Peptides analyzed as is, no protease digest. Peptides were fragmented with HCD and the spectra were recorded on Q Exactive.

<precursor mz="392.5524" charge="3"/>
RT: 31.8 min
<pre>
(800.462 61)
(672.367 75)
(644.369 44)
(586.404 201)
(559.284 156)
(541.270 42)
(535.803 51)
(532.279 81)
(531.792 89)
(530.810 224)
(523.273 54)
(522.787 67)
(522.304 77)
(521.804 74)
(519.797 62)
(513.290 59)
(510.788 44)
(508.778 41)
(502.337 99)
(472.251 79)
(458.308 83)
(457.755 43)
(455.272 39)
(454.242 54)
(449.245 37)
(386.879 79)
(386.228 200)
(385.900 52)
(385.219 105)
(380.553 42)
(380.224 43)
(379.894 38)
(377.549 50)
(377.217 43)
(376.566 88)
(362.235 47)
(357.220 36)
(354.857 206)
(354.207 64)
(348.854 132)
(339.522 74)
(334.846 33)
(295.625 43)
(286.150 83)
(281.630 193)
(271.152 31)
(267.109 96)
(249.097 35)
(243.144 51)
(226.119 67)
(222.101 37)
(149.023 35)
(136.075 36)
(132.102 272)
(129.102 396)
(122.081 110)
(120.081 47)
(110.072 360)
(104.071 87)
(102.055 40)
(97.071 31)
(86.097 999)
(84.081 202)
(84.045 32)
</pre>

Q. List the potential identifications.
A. HEWHKRVAL (99%)

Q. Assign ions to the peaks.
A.
84.045: immonium E-H2O
84.081: immonium K-NH3
86.097: immonium L/I
102.055: immonium E
110.072: immonium H
132.102: y1
249.097: b2-H2O
267.109: b2
295.625: b4 2+
362.235: y6 2+
386.879: parent-NH3 3+
455.272: y7 2+
458.308: y4
510.788: y8-H2O 2+
519.797: y8 2+
586.404: y5
Further peaks fit a co-eluting peptide: REVSSLKNKL (3+), giving b2 286.150, b3 385.219, b4 472.251, y4 502.337, b5 559.284, b6 672.367, b7 800.462